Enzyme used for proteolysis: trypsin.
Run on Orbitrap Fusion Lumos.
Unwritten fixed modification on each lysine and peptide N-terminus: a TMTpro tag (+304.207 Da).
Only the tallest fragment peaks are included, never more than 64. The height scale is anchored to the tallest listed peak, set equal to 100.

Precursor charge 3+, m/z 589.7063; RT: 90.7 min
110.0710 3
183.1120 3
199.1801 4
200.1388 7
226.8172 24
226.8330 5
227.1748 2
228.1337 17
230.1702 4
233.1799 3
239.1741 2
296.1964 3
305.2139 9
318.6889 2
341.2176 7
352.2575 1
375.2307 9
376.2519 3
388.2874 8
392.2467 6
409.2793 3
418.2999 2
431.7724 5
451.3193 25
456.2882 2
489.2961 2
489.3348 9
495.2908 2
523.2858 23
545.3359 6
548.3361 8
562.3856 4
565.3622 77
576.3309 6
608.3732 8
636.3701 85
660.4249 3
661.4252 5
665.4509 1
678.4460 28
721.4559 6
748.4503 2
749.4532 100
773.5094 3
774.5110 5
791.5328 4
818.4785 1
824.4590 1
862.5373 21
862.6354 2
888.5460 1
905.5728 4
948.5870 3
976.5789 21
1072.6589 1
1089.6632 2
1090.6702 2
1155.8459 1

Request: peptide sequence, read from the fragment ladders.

The precursor ion (m/z 589.7063, charge 3+) has a neutral mass of 1766.097 Da.

y ladder as read from the C-terminus, with water plus a proton (19.018) as the base:
y1 451.3193: +432.3015 = K(+304.21)
y2 565.3622: +114.0429 = N
y3 678.4460: +113.0838 = L/I
y4 791.5328: +113.0868 = L/I
y5 905.5728: +114.0400 = N
Gap between the last y ion and the whole peptide (MH+): 861.53 = an unread stretch

Reading from the N-terminal end, the b series starts at a proton (1.007):
b1 392.2467: +391.2394 = S with the terminal +304.21
b2 523.2858: +131.0391 = M
b3 636.3701: +113.0843 = L/I
b4 749.4532: +113.0831 = L/I
b5 862.5373: +113.0841 = L/I
b6 976.5789: +114.0416 = N
b7 1089.6632: +113.0843 = L/I
Interval from the last b ion to the full peptide (MH+ less H2O): 659.43 = an unread stretch

The peptide matched here is SMLLLNLINK; its mass is calculated as 1766.099 Da. Caveat: nothing in these steps tells L from I.

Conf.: 0.85
Competing matches: SMLLLNLLNK, probability 0.15
Marked peaks (best match):
ion	m/z
b4	749.45
b3	636.37
y2	565.36
y3	678.45
y1	451.32
b2	523.29
b5	862.54
b6	976.58
internal LN	228.13
intact tag	305.21
y2-NH3	548.34
a3	608.37
internal LN-CO	200.14
internal LLN	341.22
b1	392.25
a4	721.46
y3-NH3	661.43
y4-NH3	774.51
y4	791.53
y5	905.57
internal LL-CO	199.18
a6	948.59
internal LL	227.17
b7 iso1	1090.67
b7	1089.66
a2	495.29
y5-NH3	888.55